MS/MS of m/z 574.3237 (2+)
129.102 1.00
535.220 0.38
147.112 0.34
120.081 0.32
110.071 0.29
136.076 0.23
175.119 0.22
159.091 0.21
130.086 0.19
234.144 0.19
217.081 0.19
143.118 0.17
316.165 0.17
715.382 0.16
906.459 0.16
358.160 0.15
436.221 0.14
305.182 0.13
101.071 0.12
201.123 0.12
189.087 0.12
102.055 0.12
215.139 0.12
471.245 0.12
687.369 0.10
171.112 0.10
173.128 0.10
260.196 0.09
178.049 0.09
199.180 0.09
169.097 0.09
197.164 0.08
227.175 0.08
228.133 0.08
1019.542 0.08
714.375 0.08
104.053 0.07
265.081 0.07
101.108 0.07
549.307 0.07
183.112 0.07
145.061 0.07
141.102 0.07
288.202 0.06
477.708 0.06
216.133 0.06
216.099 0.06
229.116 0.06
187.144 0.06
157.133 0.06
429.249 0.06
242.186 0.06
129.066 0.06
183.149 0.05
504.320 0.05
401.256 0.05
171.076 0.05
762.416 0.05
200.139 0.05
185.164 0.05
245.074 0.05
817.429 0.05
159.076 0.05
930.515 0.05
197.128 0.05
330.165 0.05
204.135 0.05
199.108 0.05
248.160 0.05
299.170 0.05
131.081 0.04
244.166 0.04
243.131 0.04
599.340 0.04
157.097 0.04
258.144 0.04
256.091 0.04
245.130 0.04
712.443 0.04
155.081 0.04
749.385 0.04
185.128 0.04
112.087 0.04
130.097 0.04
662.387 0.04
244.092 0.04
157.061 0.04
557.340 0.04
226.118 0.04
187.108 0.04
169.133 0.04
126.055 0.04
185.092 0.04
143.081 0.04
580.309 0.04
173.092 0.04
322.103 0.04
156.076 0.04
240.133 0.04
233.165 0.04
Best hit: KLDEIIMASK, 0.99
Modifications: none
Molecular formula: C50H90N12O16S
Precursor mass error: +0.9 ppm
Matched intensity: 29%
Bonds covered: 8 of 9
Order taken from the database: D3-E4
Peak annotations: a1 101.108; imm. E 102.055; imm. M 104.053; y1-H2O 129.102; y1-NH3 130.086; y1 147.112; y2-H2O 216.133; y2 234.144; b2 242.186; y3 305.182; y4 436.221; y5 549.307; b5 599.340; y6 662.387; y8 906.459; y9 1019.542

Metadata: Sample organism: Drosophila melanogaster. Digestion was done with trypsin. The spectra come from Q Exactive, and fragmentation was by HCD.